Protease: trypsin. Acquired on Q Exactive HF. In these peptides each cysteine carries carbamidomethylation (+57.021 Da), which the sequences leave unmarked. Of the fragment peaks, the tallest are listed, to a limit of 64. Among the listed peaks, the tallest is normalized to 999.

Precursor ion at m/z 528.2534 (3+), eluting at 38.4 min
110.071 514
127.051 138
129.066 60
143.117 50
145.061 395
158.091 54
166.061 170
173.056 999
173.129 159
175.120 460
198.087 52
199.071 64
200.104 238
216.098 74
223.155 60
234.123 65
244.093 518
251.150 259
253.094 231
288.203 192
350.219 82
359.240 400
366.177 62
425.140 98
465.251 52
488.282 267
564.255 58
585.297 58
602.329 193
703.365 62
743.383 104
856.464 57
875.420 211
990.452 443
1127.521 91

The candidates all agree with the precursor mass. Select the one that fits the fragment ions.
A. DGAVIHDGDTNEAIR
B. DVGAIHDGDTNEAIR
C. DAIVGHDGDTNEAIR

Answer: A
b and y ions matched: 12 for A, 10 for B and 10 for C.

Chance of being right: 0.99
Labelled peaks: {"173.056": "b2", "244.093": "b3", "110.071": "immonium H", "175.120": "y1", "990.452": "y9", "359.240": "y3", "145.061": "a2", "488.282": "y4", "251.150": "int IH", "253.094": "int HD", "875.420": "y8", "602.329": "y5", "288.203": "y2", "425.140": "int HDGD", "1127.521": "y10", "350.219": "int VIH", "216.098": "a3", "366.177": "int IHD", "703.365": "y6", "223.155": "int IH-CO", "129.066": "int GA", "585.297": "y5-NH3", "564.255": "y10²⁺", "158.091": "y1-NH3"}